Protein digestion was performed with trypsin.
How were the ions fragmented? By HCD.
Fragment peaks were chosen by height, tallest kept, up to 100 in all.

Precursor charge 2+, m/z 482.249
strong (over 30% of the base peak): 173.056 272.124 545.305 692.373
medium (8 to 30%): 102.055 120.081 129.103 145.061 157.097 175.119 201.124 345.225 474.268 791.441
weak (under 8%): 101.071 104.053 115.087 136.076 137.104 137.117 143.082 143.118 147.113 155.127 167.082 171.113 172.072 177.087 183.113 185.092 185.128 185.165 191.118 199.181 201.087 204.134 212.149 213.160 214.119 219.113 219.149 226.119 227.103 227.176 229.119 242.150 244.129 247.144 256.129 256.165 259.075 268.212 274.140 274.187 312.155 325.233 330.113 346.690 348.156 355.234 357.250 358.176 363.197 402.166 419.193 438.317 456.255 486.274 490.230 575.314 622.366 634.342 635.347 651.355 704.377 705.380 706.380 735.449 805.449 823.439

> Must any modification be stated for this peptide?
Yes. Reportable: carbamylation on the N-terminus.

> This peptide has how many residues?
Number of residues: 8.

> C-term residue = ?
Arginine, written R.

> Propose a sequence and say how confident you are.
[Carbamyl]-EVFAEAVR
Estimated confidence: very strong

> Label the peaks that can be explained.
175.119 = y1; 274.187 = y2; 345.225 = y3; 474.268 = y4; 545.305 = y5; 692.373 = y6; 346.690 = y6^2; 791.441 = y7; 173.056 = b1; 272.124 = b2; 419.193 = b3; 490.230 = b4; 456.255 = y4-H2O; 145.061 = a1; 244.129 = a2; 143.118 = internal AV-CO; 171.113 = internal AV; 191.118 = internal FA-CO; 201.087 = internal AE; 219.113 = internal FA; 219.149 = internal VF-CO; 247.144 = internal VF; 348.156 = internal FAE; 102.055 = imm. E; 120.081 = imm. F

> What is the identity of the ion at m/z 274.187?
Ion: y2. m/z: 274.187. Corresponds to the last 2 residues (VR), charge 1+.

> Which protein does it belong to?
Rho-related GTP-binding protein RhoG (RHOG, P84095), residues 167 to 174.